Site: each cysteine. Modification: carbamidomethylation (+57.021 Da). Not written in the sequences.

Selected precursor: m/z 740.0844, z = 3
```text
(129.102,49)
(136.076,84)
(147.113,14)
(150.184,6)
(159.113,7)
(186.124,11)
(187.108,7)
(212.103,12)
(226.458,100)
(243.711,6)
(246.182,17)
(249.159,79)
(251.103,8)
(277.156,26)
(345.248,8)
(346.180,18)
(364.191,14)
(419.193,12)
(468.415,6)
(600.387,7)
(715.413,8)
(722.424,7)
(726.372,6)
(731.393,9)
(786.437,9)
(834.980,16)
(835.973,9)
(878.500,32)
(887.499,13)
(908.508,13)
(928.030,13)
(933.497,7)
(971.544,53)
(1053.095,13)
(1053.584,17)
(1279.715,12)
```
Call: LYSVSYLLKDKGEYTLVVK
Estimated probability: 99%
Elemental formula: C105H168N22O30
Precursor error: +0.8 ppm
Share of listed intensity explained: 68%
From protein: Filamin-A (FLNA, P21333)
Protein positions: 2613-2631
Measured neutral mass: 2217.231 Da
Residues the ladder does not order: Y6-L8, K9-K11, G12-L16
Explained peaks:
- y1-H2O+, 129.102
- immonium Y, 136.076
- y1+, 147.113
- SV-CO internal, 159.113
- KG internal, 186.124
- SV internal, 187.108
- y2+, 246.182
- a2+, 249.159
- YS internal, 251.103
- b2+, 277.156
- y3+, 345.248
- b3-H2O+, 346.180
- b3+, 364.191
- y14++, 834.980
- y15++, 878.500
- y8+, 908.508
- y16++, 928.030
- y17++, 971.544
- y18++, 1053.095
- y11+, 1279.715

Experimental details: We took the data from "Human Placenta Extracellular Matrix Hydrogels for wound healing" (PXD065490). The biological source of the sample is Homo sapiens. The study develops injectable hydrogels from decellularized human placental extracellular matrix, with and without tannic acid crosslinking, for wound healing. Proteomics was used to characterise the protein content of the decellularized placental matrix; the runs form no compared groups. Sample conditions: material: decellularized placental extracellular matrix. The protease used was trypsin. Mass spectrometer: Orbitrap Exploris 480.